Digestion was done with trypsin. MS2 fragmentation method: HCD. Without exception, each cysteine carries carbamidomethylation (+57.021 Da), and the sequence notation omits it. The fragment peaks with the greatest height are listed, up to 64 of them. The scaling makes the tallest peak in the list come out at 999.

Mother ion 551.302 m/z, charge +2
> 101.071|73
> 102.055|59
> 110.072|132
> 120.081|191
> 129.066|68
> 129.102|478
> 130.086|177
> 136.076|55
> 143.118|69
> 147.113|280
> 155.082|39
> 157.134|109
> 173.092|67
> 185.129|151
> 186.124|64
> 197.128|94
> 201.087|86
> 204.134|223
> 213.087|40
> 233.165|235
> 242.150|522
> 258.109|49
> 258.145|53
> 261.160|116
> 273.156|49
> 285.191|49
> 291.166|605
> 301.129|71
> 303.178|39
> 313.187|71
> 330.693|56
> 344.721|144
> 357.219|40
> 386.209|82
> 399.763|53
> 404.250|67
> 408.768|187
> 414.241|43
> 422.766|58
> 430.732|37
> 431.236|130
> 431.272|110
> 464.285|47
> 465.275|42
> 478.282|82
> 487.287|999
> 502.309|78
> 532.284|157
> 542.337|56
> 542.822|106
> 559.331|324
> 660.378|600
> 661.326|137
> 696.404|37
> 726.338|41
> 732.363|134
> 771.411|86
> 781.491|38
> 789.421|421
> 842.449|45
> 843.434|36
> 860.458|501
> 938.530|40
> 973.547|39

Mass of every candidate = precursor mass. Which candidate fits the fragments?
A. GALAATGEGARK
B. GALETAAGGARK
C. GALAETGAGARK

Answer: C, GALAETGAGARK.

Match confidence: 90%
Peaks accounted for:
101.071 → a2+
102.055 → immonium E
129.066 → b2+
129.102 → y1-H2O+
130.086 → y1-NH3+
147.113 → y1+
242.150 → b3+
285.191 → a4+
313.187 → b4+
330.693 → y7++
386.209 → y8-H2O++
414.241 → y4-NH3+
430.732 → y9++
431.272 → y4+
502.309 → y5+
559.331 → y6+
660.378 → y7+
771.411 → y8-H2O+
789.421 → y8+
842.449 → y9-H2O+
843.434 → y9-NH3+
860.458 → y9+
973.547 → y10+